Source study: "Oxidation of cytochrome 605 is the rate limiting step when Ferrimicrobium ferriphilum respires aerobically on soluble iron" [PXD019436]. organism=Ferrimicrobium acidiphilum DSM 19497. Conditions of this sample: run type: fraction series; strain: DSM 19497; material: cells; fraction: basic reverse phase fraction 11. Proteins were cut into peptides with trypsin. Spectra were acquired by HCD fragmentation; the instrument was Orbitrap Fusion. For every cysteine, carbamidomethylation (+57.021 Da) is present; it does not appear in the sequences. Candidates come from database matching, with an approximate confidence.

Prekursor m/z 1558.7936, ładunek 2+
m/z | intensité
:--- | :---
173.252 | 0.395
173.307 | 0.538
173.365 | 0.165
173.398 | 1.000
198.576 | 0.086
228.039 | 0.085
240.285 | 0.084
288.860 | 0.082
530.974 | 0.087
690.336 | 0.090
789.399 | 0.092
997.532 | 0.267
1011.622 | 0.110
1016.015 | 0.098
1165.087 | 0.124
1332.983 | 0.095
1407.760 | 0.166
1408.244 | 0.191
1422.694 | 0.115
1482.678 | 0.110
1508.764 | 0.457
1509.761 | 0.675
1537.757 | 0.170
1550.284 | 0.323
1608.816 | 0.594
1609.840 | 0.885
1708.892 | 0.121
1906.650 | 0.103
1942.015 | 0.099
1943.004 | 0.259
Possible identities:
#1 STDSTVVVLADSPHVPLTNADSTYLTGLSR 0.60
Measured neutral mass: 3115.573 Da
Identified fragments: [(1509.76, "b15 isotope"), (1608.82, "y15"), (1508.76, "b15"), (1550.28, "parent-NH3^2+"), (997.53, "y9"), (1942.02, "y18"), (789.40, "b8"), (690.34, "b7")]